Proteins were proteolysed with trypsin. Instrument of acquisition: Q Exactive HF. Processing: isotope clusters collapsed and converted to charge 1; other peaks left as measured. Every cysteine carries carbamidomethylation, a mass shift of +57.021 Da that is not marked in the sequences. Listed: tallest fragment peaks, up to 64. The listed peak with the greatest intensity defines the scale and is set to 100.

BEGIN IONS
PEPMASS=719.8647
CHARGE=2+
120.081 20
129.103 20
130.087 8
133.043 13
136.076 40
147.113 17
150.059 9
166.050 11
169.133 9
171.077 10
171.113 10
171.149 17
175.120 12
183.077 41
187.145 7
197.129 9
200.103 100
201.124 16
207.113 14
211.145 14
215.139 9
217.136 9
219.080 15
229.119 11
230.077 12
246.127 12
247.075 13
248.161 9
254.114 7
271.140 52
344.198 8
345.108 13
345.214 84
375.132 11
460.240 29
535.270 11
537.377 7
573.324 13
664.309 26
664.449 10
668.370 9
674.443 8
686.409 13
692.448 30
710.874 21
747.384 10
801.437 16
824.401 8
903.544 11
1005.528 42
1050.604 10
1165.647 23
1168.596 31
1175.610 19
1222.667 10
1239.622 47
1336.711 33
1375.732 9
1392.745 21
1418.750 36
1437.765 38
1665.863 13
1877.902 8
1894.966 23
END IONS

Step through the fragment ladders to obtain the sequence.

The neutral mass of the precursor (m/z 719.8647, 2+) is 1437.715 Da.

The y series goes from the C-terminus, and its starting value is water plus a proton (19.018):
y1 147.113: +128.095 = K
y2 248.161: +101.048 = T
y3 345.214: +97.053 = P
y4 460.240: +115.026 = D
y5 573.324: +113.084 = L/I
y6 686.409: +113.085 = L/I
y7 801.437: +115.028 = D
y9 1005.528: +204.091 = a gap, perhaps F + G
y10 1168.596: +163.068 = Y
y11 1239.622: +71.026 = A
Spacing between the final y ion and MH+: 199.10 = a gap, perhaps A + Q

In the b series, reading runs from the N-terminus and begins at a proton (1.007):
b2 200.103: +199.096 = a gap, perhaps A + Q
b3 271.140: +71.037 = A

Result: [199.096]AY[204.091]DLLDPTK, incomplete where a mass is shown. Leu and Ile weigh the same, so both are written L.

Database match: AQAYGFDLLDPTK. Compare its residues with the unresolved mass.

- AQ: calculated 199.096, observed 199.096
- GF: calculated 204.090, observed 204.091
The whole peptide comes to 1437.714 Da, against 1437.715 measured.

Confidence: very strong
Peaks accounted for:
b2 200.103
y3 345.214
b3 271.140
y11 1239.622
y9 1005.528
b2-NH3 183.077
Imm-Y 136.076
y10 1168.596
y4 460.240
y1-H2O 129.103
Imm-F 120.081
y1 147.113
y7 801.437
int DL-CO 201.124
y5 573.324
y6 686.409
int DL 229.119
y2 248.161
y1-NH3 130.087
b3-NH3 254.114